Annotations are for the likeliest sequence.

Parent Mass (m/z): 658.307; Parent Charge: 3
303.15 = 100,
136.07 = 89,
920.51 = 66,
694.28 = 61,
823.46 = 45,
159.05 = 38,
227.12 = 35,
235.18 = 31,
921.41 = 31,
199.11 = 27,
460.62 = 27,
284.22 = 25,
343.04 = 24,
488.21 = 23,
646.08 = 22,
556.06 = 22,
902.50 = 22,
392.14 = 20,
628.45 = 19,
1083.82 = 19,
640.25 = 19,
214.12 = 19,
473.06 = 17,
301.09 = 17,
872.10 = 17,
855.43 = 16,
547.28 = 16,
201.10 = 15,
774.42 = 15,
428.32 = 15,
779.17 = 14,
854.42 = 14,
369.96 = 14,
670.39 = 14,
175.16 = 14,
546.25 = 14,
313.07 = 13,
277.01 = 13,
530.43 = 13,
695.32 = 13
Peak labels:
m/z 175.16: y_1
m/z 303.15: y_2
m/z 547.28: y_4
m/z 694.28: y_5
m/z 823.46: y_6
m/z 920.51: y_7
m/z 460.62: y_7^2
m/z 640.25: b_10^2
m/z 902.50: y_7-H2O
m/z 546.25: b_4-NH3
m/z 774.42: b_6-NH3
m/z 235.18: a_2
m/z 136.07: imm Y
m/z 159.05: imm W
m/z 695.32: y_5 M+1
m/z 921.41: y_7 M+1
Proposed sequence: YVWNVEVYPEFEDQR (confidence 99%)
Modifications: none; Calculated monoisotopic mass: 1971.9003 Da; Explained intensity: 57%; Bonds covered: 6 of 14; Source protein: WD repeat-containing protein 62 (WDR62, O43379); Position in protein: 406-420; Species: Homo sapiens; Peptide ends: one end was not made by the enzyme

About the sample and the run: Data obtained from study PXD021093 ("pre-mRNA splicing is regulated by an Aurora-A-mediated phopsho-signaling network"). Species of origin: Homo sapiens. Affinity purification–mass spectrometry was used to find proteins associated with the Aurora-A kinase in mitotically arrested human osteosarcoma cells. GFP-Aurora-A pull-downs from stably expressing U2OS cells were compared with anti-GFP pull-downs from wild-type U2OS cells as a control for non-specific binding, in biological triplicates injected in two fractions. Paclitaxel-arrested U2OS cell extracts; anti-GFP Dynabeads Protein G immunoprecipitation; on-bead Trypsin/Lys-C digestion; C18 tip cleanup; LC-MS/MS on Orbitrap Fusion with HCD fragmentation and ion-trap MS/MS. Sample conditions: strain: U2OS; material: whole cell extract; treatment: paclitaxel (mitotic arrest); dose: 1 µg/ml; time: 18 h; extract: anti-GFP affinity purification, on-bead digest. Enzyme used for proteolysis: trypsin. Tandem mass spectra were obtained on Orbitrap Fusion. Fragment masses are of low resolution, good to about 0.5 m/z.